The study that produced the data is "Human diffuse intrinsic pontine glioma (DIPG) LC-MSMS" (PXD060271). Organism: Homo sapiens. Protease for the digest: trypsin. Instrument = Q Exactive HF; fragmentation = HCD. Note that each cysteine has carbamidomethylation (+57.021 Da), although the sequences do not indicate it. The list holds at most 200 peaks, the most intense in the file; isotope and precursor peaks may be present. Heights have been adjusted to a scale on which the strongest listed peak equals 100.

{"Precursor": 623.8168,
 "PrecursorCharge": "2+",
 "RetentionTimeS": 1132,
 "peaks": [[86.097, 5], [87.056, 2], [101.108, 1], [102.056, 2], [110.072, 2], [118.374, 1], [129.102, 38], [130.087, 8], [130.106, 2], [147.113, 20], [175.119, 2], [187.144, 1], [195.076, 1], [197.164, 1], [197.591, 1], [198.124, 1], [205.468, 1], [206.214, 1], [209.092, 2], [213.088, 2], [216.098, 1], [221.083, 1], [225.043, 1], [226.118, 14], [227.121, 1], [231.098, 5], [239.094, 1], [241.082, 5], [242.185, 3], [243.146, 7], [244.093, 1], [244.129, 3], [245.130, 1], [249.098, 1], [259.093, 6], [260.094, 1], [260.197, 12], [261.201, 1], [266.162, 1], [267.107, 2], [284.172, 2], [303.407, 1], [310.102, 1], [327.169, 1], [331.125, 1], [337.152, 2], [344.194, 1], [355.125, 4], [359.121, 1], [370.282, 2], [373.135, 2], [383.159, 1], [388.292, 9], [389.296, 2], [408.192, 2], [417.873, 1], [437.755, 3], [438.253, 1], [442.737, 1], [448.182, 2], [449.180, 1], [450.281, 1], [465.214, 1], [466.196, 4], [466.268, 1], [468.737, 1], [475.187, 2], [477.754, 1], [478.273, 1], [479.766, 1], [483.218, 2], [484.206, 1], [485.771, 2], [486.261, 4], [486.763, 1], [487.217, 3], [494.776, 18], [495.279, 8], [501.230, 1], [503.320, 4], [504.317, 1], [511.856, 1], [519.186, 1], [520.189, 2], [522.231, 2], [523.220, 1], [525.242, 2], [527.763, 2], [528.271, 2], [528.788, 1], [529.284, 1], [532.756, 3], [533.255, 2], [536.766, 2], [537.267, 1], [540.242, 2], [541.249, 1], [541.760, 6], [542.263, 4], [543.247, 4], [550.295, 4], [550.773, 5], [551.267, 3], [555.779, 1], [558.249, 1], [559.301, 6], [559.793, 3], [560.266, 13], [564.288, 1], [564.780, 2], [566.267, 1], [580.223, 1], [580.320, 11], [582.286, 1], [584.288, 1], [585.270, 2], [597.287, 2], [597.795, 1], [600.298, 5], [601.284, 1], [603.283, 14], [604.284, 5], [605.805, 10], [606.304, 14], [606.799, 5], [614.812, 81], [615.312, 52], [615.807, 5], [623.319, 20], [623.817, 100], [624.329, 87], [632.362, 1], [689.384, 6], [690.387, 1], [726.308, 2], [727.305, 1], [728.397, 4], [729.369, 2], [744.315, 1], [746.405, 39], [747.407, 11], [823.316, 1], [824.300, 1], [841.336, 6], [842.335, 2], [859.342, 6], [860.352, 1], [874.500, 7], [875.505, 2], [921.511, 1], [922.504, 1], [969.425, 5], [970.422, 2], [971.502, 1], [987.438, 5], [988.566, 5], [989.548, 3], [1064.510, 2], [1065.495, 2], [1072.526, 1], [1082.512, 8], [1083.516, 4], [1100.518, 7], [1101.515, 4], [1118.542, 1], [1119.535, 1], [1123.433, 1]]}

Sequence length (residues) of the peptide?
The peptide is 11 residues long.

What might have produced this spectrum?
1) EENKGGEDKLK (99%)

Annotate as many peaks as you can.
86.097  imm L/I
87.056  imm N
101.108  imm K
102.056  a1
129.102  y1-H2O
130.087  y1-NH3
130.106  y1-H2O isotope
147.113  y1
216.098  int. EN-CO
231.098  a2
241.082  b2-H2O
242.185  y2-H2O
243.146  int. NK
244.093  int. EN
244.129  int. DK
245.130  int. DK isotope
259.093  b2
260.094  b2 isotope
260.197  y2
261.201  y2 isotope
355.125  b3-H2O
359.121  int. GGED
370.282  y3-H2O
373.135  b3
388.292  y3
389.296  y3 isotope
437.755  y8^2+
438.253  y8^2+ isotope
483.218  b4-H2O
484.206  b4-NH3
485.771  y9-H2O^2+
486.261  y9-NH3^2+
486.763  y9-NH3^2+ isotope
494.776  y9^2+
495.279  y9^2+ isotope
501.230  b4
503.320  y4
540.242  b5-H2O
541.249  b5-H2O isotope
541.760  b10-H2O^2+
542.263  b10-H2O^2+ isotope
550.295  y10-H2O^2+
558.249  b5
559.301  y10^2+
614.812  prec-H2O^2+
615.312  prec-H2O^2+ isotope
623.817  prec^2+
632.362  y5
689.384  y6
690.387  y6 isotope
726.308  b7-H2O
727.305  b7-H2O isotope
728.397  y7-H2O
744.315  b7
746.405  y7
747.407  y7 isotope
841.336  b8-H2O
842.335  b8-H2O isotope
859.342  b8
860.352  b8 isotope
874.500  y8
875.505  y8 isotope
969.425  b9-H2O
970.422  b9-H2O isotope
987.438  b9
1072.526  a10
1082.512  b10-H2O
1083.516  b10-H2O isotope
1100.518  b10
1101.515  b10 isotope

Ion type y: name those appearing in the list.
y1, y2, y3, y4, y5, y6, y7, y8, y9 and y10.

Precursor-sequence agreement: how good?
With a calculated m/z of 623.8173, the error comes to -0.8 ppm.